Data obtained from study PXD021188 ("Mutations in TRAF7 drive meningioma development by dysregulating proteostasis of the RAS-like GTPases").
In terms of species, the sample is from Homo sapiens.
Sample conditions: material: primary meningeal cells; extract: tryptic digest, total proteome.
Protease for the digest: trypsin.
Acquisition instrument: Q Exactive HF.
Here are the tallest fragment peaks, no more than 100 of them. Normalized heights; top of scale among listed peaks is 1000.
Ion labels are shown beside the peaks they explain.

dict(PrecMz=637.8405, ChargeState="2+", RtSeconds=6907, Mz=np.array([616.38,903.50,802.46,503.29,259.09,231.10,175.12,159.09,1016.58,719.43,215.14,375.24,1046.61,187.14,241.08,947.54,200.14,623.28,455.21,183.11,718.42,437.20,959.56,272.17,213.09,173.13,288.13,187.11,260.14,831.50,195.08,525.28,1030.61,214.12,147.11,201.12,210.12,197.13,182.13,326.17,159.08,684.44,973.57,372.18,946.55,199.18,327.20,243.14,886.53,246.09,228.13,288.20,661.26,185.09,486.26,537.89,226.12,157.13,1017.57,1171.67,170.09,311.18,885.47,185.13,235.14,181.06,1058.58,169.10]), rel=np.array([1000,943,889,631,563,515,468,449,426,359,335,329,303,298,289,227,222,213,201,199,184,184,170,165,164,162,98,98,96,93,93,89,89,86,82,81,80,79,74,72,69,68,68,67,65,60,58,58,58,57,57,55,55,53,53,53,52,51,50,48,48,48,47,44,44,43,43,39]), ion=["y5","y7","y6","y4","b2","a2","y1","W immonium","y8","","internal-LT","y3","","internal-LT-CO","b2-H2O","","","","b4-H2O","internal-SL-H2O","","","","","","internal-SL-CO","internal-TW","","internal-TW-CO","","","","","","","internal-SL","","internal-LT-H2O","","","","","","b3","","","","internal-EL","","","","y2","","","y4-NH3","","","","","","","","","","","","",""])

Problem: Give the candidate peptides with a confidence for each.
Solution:
  EELTWLQSLR | 0.99

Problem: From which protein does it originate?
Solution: Testis-expressed protein 10 (TEX10, Q9NXF1), residues 694 to 703.